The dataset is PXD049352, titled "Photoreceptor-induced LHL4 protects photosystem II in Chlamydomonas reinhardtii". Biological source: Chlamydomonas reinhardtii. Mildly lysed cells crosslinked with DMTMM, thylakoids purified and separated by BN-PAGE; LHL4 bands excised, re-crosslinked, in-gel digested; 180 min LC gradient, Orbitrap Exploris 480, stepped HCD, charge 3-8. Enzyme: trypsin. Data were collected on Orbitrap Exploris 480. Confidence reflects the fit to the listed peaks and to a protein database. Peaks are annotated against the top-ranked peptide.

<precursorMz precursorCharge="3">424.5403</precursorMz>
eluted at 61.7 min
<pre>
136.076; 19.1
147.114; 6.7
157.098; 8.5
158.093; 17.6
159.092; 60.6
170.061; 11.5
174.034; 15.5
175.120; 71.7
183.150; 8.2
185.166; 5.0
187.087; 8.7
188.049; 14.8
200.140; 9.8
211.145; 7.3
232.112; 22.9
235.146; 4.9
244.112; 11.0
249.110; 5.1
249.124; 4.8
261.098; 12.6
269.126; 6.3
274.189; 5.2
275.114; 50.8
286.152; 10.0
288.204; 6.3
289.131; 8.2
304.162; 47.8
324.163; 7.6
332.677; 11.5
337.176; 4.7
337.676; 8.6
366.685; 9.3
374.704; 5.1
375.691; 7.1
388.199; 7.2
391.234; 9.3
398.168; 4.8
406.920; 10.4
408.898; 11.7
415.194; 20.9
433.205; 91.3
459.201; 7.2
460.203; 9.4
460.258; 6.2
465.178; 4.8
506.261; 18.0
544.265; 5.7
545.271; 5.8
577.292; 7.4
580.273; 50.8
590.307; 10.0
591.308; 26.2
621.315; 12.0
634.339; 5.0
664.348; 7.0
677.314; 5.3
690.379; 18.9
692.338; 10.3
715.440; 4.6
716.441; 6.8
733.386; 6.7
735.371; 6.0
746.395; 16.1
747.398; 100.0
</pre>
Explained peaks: 175.12 y1 +R | 304.16 y2 +E | 433.21 y3 +E | 580.27 y4 +F | 391.23 b3 +KVY | 506.26 b4 +D | 692.34 b5 +W | 158.09 y1-NH3 | 286.15 y2-H2O | 415.19 y3-H2O | 211.15 b2-NH3 | 664.35 a5 | 465.18 internal-YDW | 136.08 immonium Y | 159.09 immonium W
Matches: {"KVYDWFEER": "secure, 99%"}
Molecular formula: C60H82N14O17; Precursor mass error: +0.7 ppm; Bond coverage: 6 of 8; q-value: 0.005; From protein: Cytochrome b6 (petB, Q00471); Position in protein: 3-11; Observed mass: 1270.599 Da; Residues whose order the peaks leave open: K1-Y3